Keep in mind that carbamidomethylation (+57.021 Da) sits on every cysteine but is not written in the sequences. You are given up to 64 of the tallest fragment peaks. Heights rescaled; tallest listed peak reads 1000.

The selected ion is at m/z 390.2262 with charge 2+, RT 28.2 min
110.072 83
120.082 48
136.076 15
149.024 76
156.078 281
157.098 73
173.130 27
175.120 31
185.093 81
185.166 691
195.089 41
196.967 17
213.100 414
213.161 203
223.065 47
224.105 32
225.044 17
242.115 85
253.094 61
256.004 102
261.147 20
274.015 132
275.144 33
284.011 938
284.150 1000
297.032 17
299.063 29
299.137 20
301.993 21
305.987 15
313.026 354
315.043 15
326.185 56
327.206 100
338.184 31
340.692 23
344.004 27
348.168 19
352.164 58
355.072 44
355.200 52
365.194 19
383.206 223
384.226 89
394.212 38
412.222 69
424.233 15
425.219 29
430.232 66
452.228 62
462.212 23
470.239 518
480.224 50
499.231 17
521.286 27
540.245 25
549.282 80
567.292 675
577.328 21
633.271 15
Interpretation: VLPSGIGH
ID confidence: 99%
Other possibilities: none
PTMs: none; Molecular formula: C35H58N10O10; Calculated monoisotopic mass: 778.4337 Da; Explained intensity: 64%; Backbone bonds with an ion: 7 of 7; Measured neutral mass: 778.438 Da; Order taken from the database: none
Matched peaks: 110.072 immonium H | 156.078 y1 | 157.098 int PS-CO | 185.093 int PS | 185.166 a2 | 195.089 y2-H2O | 213.100 y2 | 213.161 b2 | 224.105 int PSG-H2O | 242.115 int PSG | 275.144 y6-H2O^2 | 284.150 y6^2 | 326.185 y3 | 340.692 y7^2 | 355.200 int LPSG | 365.194 y4-H2O | 383.206 y4 | 412.222 int PSGIG | 452.228 y5-H2O | 470.239 y5 | 549.282 y6-H2O | 567.292 y6

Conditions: The sample derives from Homo sapiens. Fragmented using HCD.